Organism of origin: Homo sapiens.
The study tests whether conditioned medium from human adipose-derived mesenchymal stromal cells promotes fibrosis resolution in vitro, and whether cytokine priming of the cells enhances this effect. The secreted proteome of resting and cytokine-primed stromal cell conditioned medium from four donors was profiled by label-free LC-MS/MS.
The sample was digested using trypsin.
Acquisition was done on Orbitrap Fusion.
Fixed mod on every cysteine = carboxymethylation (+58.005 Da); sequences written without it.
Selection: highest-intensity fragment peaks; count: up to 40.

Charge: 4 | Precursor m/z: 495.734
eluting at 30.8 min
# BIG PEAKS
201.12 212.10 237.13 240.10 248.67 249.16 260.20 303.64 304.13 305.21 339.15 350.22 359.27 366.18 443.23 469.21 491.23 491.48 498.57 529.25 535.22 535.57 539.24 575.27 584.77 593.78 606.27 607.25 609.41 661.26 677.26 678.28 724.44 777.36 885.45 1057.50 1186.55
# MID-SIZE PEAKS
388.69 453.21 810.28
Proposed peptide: QQTQ[Deamidated]HAVEGDCDIHVLK
Confidence: possible, 50%
Lower-ranked matches: QQ[Deamidated]TQHAVEGDCDIHVLK [possible, 40%]; Q[Deamidated]QTQHAVEGDCDIHVLK [unlikely, 10%]
The site of the modification is ambiguous.
Source protein: Alpha-2-HS-glycoprotein (AHSG, P12763)
Residues: 104-120
Measured neutral mass: 1978.907 Da
Ions assigned for the first candidate:
  260.20 y2+
  359.27 y3+
  248.67 y4++
  609.41 y5+
  305.21 y5++
  724.44 y6+
  885.45 y7+
  443.23 y7++
  1057.50 y9+
  529.25 y9++
  1186.55 y10+
  593.78 y10++
  498.57 y13+++
  575.27 y15+++
  584.77 y10-H2O++
  240.10 b2-NH3+
  469.21 b4-H2O+
  606.27 b5-H2O+
  607.25 b5-NH3+
  303.64 b5-H2O++
  678.28 b6-NH3+
  339.15 b6-H2O++
  777.36 b7-NH3+
  388.69 b7-H2O++
  453.21 b8-H2O++
  539.24 b10-H2O++
  491.23 prec-H2O++++
  237.13 int HV
  350.22 int IHV
  366.18 int DIH
  491.48 prec-H2O++++ iso1